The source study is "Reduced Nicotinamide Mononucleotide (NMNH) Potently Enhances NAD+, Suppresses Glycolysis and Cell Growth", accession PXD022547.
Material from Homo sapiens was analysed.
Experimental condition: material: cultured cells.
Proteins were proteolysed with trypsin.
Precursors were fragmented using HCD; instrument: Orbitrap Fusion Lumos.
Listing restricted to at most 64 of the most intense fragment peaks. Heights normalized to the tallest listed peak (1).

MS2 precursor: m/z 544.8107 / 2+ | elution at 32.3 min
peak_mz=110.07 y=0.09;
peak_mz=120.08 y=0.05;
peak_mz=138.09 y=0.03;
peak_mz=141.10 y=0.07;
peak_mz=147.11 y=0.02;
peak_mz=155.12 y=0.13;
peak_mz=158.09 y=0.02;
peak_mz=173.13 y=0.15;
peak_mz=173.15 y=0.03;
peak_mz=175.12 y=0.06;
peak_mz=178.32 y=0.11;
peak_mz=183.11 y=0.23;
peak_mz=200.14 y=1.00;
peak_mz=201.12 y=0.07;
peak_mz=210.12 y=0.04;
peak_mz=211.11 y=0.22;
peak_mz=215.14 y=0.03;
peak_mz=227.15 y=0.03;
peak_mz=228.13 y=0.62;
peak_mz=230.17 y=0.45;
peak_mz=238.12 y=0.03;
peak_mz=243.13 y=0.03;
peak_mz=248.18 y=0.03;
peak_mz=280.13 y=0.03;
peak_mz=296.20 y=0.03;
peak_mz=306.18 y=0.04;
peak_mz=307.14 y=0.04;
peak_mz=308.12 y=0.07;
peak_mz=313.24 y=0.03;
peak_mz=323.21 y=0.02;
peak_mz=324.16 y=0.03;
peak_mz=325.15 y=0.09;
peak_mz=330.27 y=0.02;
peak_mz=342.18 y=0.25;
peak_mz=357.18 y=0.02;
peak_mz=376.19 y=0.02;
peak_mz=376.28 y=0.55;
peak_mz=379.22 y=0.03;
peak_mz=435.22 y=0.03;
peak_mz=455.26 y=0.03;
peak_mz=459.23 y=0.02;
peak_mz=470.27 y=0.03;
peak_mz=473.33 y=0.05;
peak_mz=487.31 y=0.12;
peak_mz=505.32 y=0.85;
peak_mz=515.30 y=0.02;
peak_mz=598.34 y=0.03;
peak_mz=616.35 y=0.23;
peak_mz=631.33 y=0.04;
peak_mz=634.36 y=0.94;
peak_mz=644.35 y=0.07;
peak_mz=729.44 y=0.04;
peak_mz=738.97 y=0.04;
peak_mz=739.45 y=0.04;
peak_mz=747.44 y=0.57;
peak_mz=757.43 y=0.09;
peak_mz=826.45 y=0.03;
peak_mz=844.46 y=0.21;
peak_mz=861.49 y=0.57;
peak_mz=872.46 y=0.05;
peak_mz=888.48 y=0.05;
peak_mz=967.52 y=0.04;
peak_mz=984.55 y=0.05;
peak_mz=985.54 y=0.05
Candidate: NLNLEEK[TMT6plex] (prob. 98%)
Modified residues: a TMT 6/10/11-plex tag on K7; Molecular formula: C44[13C]4H82N11[15N]O16; Calculated mass: 1087.6076 Da; Mass error: -0.7 ppm; Share of listed intensity explained: 75%; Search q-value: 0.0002; Protein match: Dynactin subunit 1 (DCTN1, Q14203); Protein's organism: Homo sapiens; Neutral mass: 1087.607 Da; Order not shown by the fragments: N1-L2
Ions assigned:
a2+: 200.14
b2-H2O+: 210.12
b2-NH3+: 211.11
internal LE-CO: 215.14
b2+: 228.13
cleaved tag: 230.17
internal LE: 243.13
b3-H2O+: 324.16
b3-NH3+: 325.15
b3+: 342.18
internal NLE: 357.18
y1+: 376.28
b4+: 455.26
y2-H2O+: 487.31
y2+: 505.32
y3-H2O+: 616.35
y3+: 634.36
y4+: 747.44
y5-NH3+: 844.46
y5+: 861.49